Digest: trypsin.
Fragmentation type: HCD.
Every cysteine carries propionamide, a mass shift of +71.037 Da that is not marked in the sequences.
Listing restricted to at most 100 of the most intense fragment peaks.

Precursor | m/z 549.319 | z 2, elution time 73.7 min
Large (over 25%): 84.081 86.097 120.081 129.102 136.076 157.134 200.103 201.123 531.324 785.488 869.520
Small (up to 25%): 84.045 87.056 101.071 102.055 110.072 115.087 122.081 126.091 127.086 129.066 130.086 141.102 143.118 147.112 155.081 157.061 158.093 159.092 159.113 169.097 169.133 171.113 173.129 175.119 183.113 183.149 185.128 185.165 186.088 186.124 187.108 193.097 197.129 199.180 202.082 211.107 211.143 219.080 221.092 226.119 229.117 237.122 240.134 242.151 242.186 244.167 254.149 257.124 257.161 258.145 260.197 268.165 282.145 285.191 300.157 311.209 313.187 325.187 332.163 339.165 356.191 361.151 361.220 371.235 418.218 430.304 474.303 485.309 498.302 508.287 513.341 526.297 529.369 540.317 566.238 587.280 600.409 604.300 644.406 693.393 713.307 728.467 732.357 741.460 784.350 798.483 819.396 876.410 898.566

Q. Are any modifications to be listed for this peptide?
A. No modifications to list.

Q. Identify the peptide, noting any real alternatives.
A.
  EVAGPLGLSVR, probability 0.99

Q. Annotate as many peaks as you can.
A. 84.05 is Imm-E-18; 86.10 is Imm-L/I; 102.06 is a1; 158.09 is y1-17; 175.12 is y1; 201.12 is a2; 211.11 is b2-18; 226.12 is internal AGP; 229.12 is b2; 240.13 is internal GLS-18; 257.16 is y2-17; 258.15 is internal GLS; 268.17 is internal GPL; 282.15 is b3-18; 300.16 is b3; 325.19 is internal VAGP; 339.17 is b4-18; 361.22 is y3; 371.24 is y7^2; 474.30 is y4; 531.32 is y5; 540.32 is precursor-18^2; 644.41 is y6; 741.46 is y7; 798.48 is y8; 869.52 is y9

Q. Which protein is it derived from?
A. Phosphagen kinase C-terminal domain-containing protein (PANT1444_LOCUS3469, A0A6T7PQ97, Phaeocystis antarctica), residues 45 to 55 (shared; other genes: 1).

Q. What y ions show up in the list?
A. y1, y3, y4, y5, y6, y7, y8 and y9.